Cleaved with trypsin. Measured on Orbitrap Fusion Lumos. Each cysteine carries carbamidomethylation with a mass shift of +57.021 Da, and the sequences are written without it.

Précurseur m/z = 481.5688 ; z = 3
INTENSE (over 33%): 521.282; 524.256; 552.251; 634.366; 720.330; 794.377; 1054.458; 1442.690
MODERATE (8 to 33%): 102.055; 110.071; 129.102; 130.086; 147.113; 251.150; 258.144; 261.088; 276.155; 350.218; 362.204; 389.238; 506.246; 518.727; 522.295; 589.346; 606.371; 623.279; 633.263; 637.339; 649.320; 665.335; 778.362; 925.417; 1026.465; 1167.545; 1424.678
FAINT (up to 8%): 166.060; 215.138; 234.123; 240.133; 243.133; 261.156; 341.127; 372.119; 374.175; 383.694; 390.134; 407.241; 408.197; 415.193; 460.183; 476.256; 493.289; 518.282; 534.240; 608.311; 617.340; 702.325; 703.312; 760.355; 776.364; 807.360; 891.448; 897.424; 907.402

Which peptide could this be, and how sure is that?
EREHLEMELEK, 99%

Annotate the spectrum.
102.06: a1; 110.07: immonium H; 129.10: y1-H2O; 130.09: y1-NH3; 147.11: y1; 215.14: internal LE-CO; 243.13: internal LE; 251.15: internal HL; 258.14: y2-H2O; 261.09: internal EM; 276.16: y2; 372.12: internal EME-H2O; 374.18: internal LEM; 389.24: y3; 390.13: internal EME; 415.19: b3; 506.25: y8-NH3++; 518.28: y4; 518.73: b8-H2O++; 524.26: a4; 534.24: b4-H2O; 552.25: b4; 637.34: a5; 649.32: y5; 665.34: b5; 760.36: y6-H2O; 776.36: b6-H2O; 778.36: y6; 794.38: b6; 891.45: y7; 897.42: a7; 907.40: b7-H2O; 925.42: b7; 1026.47: a8; 1054.46: b8; 1167.55: b9; 1442.69: p